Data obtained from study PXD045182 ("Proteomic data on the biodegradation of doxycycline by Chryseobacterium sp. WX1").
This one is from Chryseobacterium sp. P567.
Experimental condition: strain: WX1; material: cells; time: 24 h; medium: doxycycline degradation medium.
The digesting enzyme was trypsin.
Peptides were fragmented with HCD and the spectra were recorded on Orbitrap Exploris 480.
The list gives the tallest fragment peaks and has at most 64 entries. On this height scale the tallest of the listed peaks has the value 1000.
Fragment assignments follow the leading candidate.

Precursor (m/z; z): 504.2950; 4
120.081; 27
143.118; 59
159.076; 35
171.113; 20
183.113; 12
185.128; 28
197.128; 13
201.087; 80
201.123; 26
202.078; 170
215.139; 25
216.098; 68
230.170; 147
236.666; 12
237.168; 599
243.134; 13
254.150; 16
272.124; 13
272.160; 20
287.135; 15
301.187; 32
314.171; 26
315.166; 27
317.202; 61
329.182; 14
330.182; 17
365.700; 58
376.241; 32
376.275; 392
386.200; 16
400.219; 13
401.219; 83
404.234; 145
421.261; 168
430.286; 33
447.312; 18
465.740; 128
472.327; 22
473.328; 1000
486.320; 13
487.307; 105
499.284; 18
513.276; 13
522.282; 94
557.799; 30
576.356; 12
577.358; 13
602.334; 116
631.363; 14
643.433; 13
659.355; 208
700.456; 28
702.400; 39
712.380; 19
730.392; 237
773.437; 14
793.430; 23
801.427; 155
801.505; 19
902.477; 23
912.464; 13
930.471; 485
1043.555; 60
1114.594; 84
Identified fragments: y(2) = 473.328, y(2)²⁺ = 237.168, b(8) = 930.471, y(1) = 376.275, b(6) = 730.392, b(5) = 659.355, b(7) = 801.427, tag ion = 230.170, b(4) = 602.334, b(3) = 487.307, b(10) = 1114.594, int. AE = 201.087, int. TGG = 216.098, b(1) = 317.202, b(9) = 1043.555, int. LG-CO = 143.118, a(6) = 702.400, int. TG = 159.076, b(2) = 430.286, y(5) = 700.456, int. IA = 185.128, int. VTGG = 315.166, int. VT = 201.123, int. AEI = 314.171, int. EI-CO = 215.139, a(8) = 902.477, int. AVT = 272.160, int. LG = 171.113, y(6) = 801.505, b(6)-H2O = 712.380, int. AVT-H2O = 254.150, a(5) = 631.363, a(7) = 773.437, int. AVTG = 329.182, b(8)-H2O = 912.464, int. EI = 243.134, y(4) = 643.433, int. AAE = 272.124, int. VT-H2O = 183.113
Candidates:
- [+229.1629]-SLGN[+0.9840]GAAEIAVTGGIPK[+229.1629] (99%)
Mods: a TMT 6/10/11-plex tag on the N-terminus, deamidation on N4 and a TMT 6/10/11-plex tag on K17 | Mass error: -0.2 ppm | Matched intensity: 79% | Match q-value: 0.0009 | Neutral mass: 2013.151 Da